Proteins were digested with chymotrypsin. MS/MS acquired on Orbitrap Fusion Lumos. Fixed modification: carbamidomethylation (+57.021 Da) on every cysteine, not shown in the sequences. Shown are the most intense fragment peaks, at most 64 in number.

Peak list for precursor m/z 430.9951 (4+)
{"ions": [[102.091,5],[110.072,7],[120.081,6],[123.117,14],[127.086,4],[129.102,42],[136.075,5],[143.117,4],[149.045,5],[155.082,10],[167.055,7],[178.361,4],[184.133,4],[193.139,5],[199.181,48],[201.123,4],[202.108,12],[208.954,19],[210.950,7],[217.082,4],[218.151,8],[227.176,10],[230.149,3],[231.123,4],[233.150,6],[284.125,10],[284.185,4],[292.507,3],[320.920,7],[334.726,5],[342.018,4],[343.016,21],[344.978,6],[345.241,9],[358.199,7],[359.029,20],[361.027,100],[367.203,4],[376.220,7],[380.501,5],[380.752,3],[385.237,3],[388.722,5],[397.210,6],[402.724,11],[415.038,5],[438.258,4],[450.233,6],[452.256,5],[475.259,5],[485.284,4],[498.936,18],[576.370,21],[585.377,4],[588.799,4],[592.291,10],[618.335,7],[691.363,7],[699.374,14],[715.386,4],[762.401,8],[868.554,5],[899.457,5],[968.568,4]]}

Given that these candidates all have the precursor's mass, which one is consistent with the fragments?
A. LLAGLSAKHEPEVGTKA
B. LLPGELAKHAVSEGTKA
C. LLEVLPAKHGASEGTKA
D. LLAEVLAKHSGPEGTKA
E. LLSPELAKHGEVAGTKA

B, which is LLPGELAKHAVSEGTKA. Count the b and y ions that match: 5 for A, 10 for B, 5 for C, 5 for D and 4 for E.

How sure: near certain, 99%
What each peak is: 110.072 = immonium H, 199.181 = a2, 201.123 = y2-NH3, 218.151 = y2, 227.176 = b2, 284.125 = internal-PGE, 376.220 = y4, 397.210 = internal-LPGE, 402.724 = y16++++, 450.233 = y9++, 498.936 = y15+++, 592.291 = y6, 691.363 = y7, 699.374 = y14++, 762.401 = y8, 899.457 = y9